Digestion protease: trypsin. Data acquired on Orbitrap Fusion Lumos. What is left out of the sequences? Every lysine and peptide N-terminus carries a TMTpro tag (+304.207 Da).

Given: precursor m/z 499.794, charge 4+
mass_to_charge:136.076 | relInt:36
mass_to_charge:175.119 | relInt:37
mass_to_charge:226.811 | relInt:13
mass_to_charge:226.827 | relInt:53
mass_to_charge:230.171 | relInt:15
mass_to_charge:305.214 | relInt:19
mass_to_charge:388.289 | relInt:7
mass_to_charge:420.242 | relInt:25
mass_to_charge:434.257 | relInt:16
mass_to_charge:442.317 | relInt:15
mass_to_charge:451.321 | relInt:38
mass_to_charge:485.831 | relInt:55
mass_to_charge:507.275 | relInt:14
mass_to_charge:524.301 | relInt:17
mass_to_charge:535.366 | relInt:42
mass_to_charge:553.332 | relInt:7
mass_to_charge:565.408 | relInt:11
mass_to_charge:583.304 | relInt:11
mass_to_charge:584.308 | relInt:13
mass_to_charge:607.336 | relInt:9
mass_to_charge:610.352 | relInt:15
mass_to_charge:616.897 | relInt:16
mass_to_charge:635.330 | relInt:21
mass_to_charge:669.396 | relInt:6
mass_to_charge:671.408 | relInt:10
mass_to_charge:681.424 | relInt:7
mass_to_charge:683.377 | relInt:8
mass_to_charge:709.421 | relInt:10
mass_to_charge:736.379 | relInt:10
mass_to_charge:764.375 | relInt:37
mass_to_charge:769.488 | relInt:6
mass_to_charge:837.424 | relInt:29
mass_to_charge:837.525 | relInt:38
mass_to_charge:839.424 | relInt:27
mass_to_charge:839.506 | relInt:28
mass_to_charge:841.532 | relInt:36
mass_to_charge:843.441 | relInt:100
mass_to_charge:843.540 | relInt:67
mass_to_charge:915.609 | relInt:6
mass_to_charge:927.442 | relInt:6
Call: DSQEYVSKK - high, 99%
Chemical formula: C70[13C]21H149N15[15N]6O27
Calculated mass: 1995.1458 Da
Explained intensity: 37%
Cleavages seen: 8 of 8
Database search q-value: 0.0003
Measured neutral mass: 1995.147 Da
Order not shown by the fragments: none
Peak identities: 451.321 y1, 442.317 y2^2, 485.831 y3^2, 535.366 y4^2, 616.897 y5^2, 681.424 y6^2, 420.242 b1, 507.275 b2, 635.330 b3, 764.375 b4, 927.442 b5, 607.336 a3, 736.379 a4, 136.076 imm(Y), 305.214 intact tag